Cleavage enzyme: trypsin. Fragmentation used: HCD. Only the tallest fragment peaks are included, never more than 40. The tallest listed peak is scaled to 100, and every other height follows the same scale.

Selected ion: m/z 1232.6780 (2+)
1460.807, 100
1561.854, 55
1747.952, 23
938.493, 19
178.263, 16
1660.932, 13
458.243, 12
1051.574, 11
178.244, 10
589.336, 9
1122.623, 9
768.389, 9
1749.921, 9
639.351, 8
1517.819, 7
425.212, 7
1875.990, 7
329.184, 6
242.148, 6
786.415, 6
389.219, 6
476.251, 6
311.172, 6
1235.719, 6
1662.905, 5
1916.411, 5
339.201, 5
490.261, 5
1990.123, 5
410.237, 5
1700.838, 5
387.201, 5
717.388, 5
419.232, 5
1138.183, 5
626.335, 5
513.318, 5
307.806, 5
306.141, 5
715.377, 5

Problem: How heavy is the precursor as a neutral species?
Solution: With 1.00728 as the proton mass, (m/z − 1.00728) × 2 = 2463.341 Da.

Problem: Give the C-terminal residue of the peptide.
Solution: R, that is, arginine.

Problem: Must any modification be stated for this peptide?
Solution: No, none.

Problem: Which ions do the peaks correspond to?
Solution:
425.212	y3
639.351	y5
768.389	y6
938.493	y8
1051.574	y9
1122.623	y10
1235.719	y11
1460.807	y13
1561.854	y14
1660.932	y15
1747.952	y16
1875.990	y17
242.148	b3
329.184	b4
476.251	b5
589.336	b6
717.388	b7
311.172	b4-H2O
458.243	b5-H2O
786.415	b8-H2O
339.201	int. PQL
389.219	int. FLQ
410.237	int. PQLA
419.232	int. ASFL

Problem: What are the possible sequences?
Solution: AVASFLQSVTPQLALGLETLYSR
Chance of being right: 99%